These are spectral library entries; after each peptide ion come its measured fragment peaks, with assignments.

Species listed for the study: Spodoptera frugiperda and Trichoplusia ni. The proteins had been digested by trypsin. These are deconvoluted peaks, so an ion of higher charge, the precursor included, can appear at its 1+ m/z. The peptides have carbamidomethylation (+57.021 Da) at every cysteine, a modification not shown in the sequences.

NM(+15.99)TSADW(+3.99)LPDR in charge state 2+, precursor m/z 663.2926
110.07 (20)
120.08 (40)
129.10 (21)
130.09 (11)
133.04 (5)
136.08 (59)
147.11 (20)
153.07 (6)
165.10 (8)
170.09 (32)
171.08 (5)
173.09 (6)
173.13 (9)
175.12 (71) <y1>
181.06 (66)
181.10 (16)
182.07 (16)
183.11 (5)
185.09 (9) <PD-CO internal>
187.14 (5)
198.09 (15) <b2-CH4SO>
200.14 (16)
201.09 (9)
201.12 (11)
213.09 (9) <PD internal>
215.14 (5)
228.13 (7)
244.17 (14)
245.06 (16) <b2-NH3>
262.09 (71) <b2>
262.14 (8)
265.08 (5)
276.13 (7)
290.13 (5)
299.13 (7) <b3-CH4SO>
324.10 (5)
363.13 (6) <b3>
370.17 (16) <y3-NH3>
387.20 (100) <y3>
398.17 (5)
432.15 (5) <b4-H2O>
460.24 (22)
500.28 (26) <y4>
591.28 (6)
673.33 (15) <y5-NH3>
690.36 (45) <y5>
760.31 (9)
776.37 (12)
805.39 (36) <y6>
845.39 (8)
873.39 (8)
876.42 (40) <y7>
882.39 (5)
963.45 (64) <y8>
988.44 (20)
1010.45 (7)
1020.47 (5)
1030.53 (5)
1046.49 (13) <y9-H2O>
1047.50 (5)
1060.50 (5)
1064.50 (88) <y9>
1167.50 (6)
1209.51 (6)
Confidence: 90%

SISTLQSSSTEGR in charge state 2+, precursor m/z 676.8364
110.07 (3)
116.07 (2)
128.11 (3)
129.10 (10)
130.09 (2)
131.12 (3)
136.08 (6)
143.08 (3)
147.11 (5)
158.09 (3) <y1-NH3>
161.09 (4) <ST-CO internal>
169.10 (3)
171.08 (10) <ST-H2O internal>
173.13 (100) <a2>
175.12 (12) <y1>
187.14 (7) <TL-CO internal>
189.09 (8) <ST internal>
198.09 (2) <QS-H2O internal>
201.12 (45) <b2>
215.14 (4) <TL internal>
216.10 (3) <QS internal>
218.15 (2)
232.14 (19) <y2>
238.15 (3)
241.19 (3)
242.15 (8) <LQ internal>
266.15 (4)
269.19 (4)
270.14 (11) <b3-H2O>
284.16 (14) <IST-H2O internal>
288.16 (6) <b3>
296.20 (3)
298.14 (4)
302.17 (2) <IST internal>
343.20 (2)
353.18 (17)
361.18 (4) <y3>
371.19 (21) <b4-H2O>
381.21 (4)
389.20 (3) <b4>
433.21 (3)
461.20 (3)
462.23 (5) <y4>
466.27 (5)
484.28 (4) <b5-H2O>
532.24 (3) <y5-NH3>
549.26 (11) <y5>
607.31 (3)
636.29 (24) <y6>
705.31 (6) <y7-H2O>
723.33 (66) <y7>
815.36 (2)
816.35 (3)
833.37 (14) <y8-H2O>
834.36 (21) <y8-NH3>
851.38 (64) <y8>
929.43 (4)
946.45 (2)
959.41 (3)
964.47 (27) <y9>
1065.52 (15) <y10>
1116.52 (5)
1135.52 (4) <y11-NH3>
1152.55 (42) <y11>
Confidence: 99%